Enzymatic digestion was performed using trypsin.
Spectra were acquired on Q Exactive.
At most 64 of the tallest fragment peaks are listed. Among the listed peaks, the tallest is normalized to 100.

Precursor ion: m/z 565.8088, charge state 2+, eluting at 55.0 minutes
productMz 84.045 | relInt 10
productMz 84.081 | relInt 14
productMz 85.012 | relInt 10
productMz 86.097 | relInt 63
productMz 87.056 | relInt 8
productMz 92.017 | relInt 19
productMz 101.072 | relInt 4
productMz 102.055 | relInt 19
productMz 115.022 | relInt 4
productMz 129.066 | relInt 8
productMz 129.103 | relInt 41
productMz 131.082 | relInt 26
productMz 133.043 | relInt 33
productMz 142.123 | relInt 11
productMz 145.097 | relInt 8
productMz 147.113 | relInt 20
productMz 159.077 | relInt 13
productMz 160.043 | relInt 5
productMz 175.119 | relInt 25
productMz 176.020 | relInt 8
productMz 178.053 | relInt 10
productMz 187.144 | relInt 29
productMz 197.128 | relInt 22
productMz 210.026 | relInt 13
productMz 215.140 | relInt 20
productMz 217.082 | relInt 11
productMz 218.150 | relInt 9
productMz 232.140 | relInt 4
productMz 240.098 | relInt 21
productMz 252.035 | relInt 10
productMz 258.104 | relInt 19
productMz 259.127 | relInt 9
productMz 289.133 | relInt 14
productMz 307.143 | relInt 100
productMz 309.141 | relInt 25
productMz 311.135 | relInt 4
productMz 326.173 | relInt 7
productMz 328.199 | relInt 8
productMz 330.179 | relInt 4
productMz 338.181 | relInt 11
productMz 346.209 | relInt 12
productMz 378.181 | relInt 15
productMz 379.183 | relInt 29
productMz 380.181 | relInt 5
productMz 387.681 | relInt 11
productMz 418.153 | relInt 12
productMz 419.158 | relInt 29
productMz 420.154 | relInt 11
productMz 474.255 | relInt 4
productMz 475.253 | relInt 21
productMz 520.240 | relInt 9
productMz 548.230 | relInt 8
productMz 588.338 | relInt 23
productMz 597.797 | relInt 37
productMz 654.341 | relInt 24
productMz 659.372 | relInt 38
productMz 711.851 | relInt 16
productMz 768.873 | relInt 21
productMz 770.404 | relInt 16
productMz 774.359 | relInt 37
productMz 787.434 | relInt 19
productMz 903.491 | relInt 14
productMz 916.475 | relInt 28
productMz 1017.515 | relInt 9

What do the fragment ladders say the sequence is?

With a charge of 2+, the precursor at m/z 565.8088 amounts to 1129.603 Da as a neutral molecule.

Series: y; read from: C-terminus; start: water plus a proton (19.018):
y1 147.113: +128.095 = K
y2 218.150: +71.037 = A
y3 346.209: +128.059 = Q
y4 475.253: +129.044 = E
y5 588.338: +113.085 = L/I
y6 659.372: +71.034 = A
y7 787.434: +128.062 = Q
y8 916.475: +129.041 = E
y9 1017.515: +101.040 = T
From the last y ion up to MH+: 113.10 = L/I

Match = LTEQALEQAK, mass (calc.) = 1129.598 Da. These steps cannot tell L from I.

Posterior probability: 0.99
Ion assignments: 84.045 is imm E-H2O; 84.081 is imm K-NH3; 86.097 is imm L/I; 101.072 is imm Q; 102.055 is imm E; 129.103 is y1-H2O; 147.113 is y1; 187.144 is a2; 197.128 is b2-H2O; 215.140 is b2; 218.150 is y2; 326.173 is b3-H2O; 328.199 is y3-H2O; 346.209 is y3; 475.253 is y4; 588.338 is y5; 659.372 is y6; 770.404 is y7-NH3; 787.434 is y7; 916.475 is y8; 1017.515 is y9